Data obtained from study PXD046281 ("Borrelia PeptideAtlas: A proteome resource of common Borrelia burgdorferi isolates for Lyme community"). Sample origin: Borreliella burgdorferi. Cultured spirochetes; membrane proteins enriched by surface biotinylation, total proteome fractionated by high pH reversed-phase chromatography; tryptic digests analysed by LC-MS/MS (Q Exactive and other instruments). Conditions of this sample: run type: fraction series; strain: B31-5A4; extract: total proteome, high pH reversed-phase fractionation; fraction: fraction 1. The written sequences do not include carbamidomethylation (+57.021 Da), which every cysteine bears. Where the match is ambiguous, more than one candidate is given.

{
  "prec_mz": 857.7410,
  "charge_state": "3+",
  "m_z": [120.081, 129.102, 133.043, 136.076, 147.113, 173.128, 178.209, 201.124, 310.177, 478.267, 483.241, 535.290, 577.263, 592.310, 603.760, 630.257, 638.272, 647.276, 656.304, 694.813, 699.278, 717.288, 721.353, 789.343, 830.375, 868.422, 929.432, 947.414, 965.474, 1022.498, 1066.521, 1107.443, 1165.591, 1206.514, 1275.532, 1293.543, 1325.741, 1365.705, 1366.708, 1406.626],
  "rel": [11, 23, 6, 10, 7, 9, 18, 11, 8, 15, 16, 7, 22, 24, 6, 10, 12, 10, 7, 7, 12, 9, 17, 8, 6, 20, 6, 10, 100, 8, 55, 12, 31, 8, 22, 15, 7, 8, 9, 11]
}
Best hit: AKDFDPN(+0.98)SACVSIVTPFEGGPAYK
Confidence in the match: 99%
Also possible: -
Calculated monoisotopic mass: 2570.1999 Da; Error: +0.5 ppm; Neutral mass: 2570.201 Da; Order not shown by the fragments: A1-D5, P6-N7, S8-A9, P21-A22
Fragment ions: 120.081 = imm(F), 129.102 = y1-H2O+, 133.043 = imm(C(cam)), 136.076 = imm(Y), 147.113 = y1+, 173.128 = SI-CO internal, 201.124 = SI internal, 310.177 = y2+, 478.267 = y4+, 483.241 = y9++, 535.290 = y5+, 577.263 = b5+, 592.310 = y6+, 603.760 = b11++, 630.257 = PN(+0.98)SACV internal, 638.272 = b12-H2O++, 647.276 = b12++, 656.304 = b6-H2O+, 694.813 = b13-H2O++, 721.353 = y7+, 789.343 = b7+, 868.422 = y8+, 947.414 = b9+, 965.474 = y9+, 1066.521 = y10+, 1107.443 = b10+, 1165.591 = y11+, 1206.514 = b11+, 1275.532 = b12-H2O+, 1293.543 = b12+, 1365.705 = y13+, 1366.708 = y13+ isotope, 1406.626 = b13+